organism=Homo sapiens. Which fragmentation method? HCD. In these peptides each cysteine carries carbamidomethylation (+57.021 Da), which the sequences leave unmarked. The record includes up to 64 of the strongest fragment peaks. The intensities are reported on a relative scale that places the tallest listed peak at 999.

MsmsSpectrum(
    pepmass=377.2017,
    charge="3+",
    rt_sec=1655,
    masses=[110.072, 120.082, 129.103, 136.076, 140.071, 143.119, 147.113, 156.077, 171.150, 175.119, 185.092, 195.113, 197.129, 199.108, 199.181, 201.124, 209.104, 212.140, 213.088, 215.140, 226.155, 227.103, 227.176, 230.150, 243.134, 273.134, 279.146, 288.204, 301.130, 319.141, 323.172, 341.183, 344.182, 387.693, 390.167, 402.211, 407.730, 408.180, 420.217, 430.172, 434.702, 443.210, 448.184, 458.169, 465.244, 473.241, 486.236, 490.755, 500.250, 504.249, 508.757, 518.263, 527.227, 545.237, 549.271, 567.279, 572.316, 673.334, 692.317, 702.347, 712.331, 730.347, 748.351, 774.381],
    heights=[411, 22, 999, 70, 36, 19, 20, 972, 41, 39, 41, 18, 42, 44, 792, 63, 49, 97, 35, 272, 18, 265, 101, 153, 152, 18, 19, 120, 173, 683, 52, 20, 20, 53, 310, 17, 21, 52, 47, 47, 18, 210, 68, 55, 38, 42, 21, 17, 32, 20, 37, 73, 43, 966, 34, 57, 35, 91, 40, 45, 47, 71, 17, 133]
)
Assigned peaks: 156.08 [y1], 319.14 [y2], 448.18 [y3], 545.24 [y4], 673.33 [y5], 774.38 [y6], 387.69 [y6^2], 508.76 [y8^2], 227.18 [b2], 301.13 [y2-18], 430.17 [y3-18], 527.23 [y4-18], 443.21 [y7-18^2], 199.18 [a2], 199.11 [int. PE-28], 212.14 [int. TK-18], 215.14 [int. LE-28], 226.16 [int. KP], 227.10 [int. PE], 230.15 [int. TK], 243.13 [int. LE], 344.18 [int. LET], 390.17 [int. PEY], 518.26 [int. KPEY], 110.07 [Imm-H], 136.08 [Imm-Y]
Best candidate: LLETKPEYH
Estimated probability: 0.99
Modifications: none
Elemental formula: C52H80N12O16
From protein: KICSTOR complex protein ITFG2 (ITFG2, Q969R8)
Residues: 397-405
Measured neutral mass: 1128.583 Da